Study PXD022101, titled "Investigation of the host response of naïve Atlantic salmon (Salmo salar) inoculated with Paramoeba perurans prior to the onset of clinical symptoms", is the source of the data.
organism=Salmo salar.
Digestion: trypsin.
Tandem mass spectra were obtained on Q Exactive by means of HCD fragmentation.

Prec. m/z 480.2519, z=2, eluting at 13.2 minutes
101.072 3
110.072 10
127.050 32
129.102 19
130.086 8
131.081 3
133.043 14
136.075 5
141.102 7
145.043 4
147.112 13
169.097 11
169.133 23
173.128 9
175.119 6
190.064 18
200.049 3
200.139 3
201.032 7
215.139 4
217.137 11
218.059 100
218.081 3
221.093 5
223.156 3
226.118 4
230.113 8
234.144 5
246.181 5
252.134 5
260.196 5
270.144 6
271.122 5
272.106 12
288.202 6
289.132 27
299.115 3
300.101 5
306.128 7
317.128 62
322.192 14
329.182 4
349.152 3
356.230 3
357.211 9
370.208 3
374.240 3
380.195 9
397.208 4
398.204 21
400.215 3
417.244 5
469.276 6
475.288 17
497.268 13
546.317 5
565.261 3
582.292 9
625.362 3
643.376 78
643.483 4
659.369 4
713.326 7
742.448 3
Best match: C[Carbamidomethyl]GVPATQVK
Confidence in the match: firm
Other possibilities: none found
Modified residues: carbamidomethylation on C1; Calculated monoisotopic mass: 958.4906 Da; Cleavages seen: 6 of 8; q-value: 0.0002
Peak labels: 101.072 (immonium Q), 129.102 (y1-H2O), 130.086 (y1-NH3), 133.043 (a1), 141.102 (int PA-CO), 147.112 (y1), 169.097 (int PA), 190.064 (a2), 200.049 (b2-H2O), 218.059 (b2), 230.113 (int TQ), 246.181 (y2), 252.134 (int PAT-H2O), 270.144 (int PAT), 289.132 (a3), 299.115 (b3-H2O), 317.128 (b3), 322.192 (y6²⁺), 329.182 (int TQV), 356.230 (y3-H2O), 357.211 (y3-NH3), 374.240 (y3), 398.204 (int PATQ), 475.288 (y4), 497.268 (int PATQV), 625.362 (y6-H2O), 643.376 (y6), 742.448 (y7)